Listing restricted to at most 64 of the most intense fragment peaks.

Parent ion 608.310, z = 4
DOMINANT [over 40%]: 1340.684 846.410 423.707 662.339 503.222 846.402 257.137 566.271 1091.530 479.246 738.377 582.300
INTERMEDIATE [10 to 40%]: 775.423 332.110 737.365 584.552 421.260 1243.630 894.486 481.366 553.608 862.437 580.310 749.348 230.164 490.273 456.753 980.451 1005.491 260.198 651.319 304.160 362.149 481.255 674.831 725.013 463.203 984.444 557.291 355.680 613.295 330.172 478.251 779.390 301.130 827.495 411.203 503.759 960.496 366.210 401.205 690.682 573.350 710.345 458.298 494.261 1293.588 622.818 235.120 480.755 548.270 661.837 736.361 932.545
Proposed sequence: PVFHPMHIMPPYAHLATDDLK
Chance of being right: 90%
Bond coverage: 8 of 20
Source protein: GDP-perosamine synthase (per, Q9A9H3)
Residues: 316-336
Protein's organism: Caulobacter vibrioides
Measured neutral mass: 2429.211 Da
Fragment matches:
m/z 260.198: y(2)
m/z 662.339: y(6)
m/z 775.423: y(7)
m/z 1243.630: y(11)
m/z 1340.684: y(12)
m/z 736.361: y(13)++
m/z 481.255: b(4)
m/z 846.410: b(7)
m/z 423.707: b(7)++
m/z 661.837: y(12)-H2O++
m/z 332.110: int. TDD
m/z 401.205: int. LATD
m/z 479.246: int. PMHI
m/z 503.222: int. HPMH
m/z 566.271: int. PPYAH
m/z 582.300: int. PYAHL

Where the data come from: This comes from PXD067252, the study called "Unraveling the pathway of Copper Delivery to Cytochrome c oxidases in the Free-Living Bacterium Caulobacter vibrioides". Organism of origin: Caulobacter vibrioides NA1000. Experimental condition: strain: NA1000; material: whole cells. Enzyme used for proteolysis: trypsin. The data come from timsTOF Pro.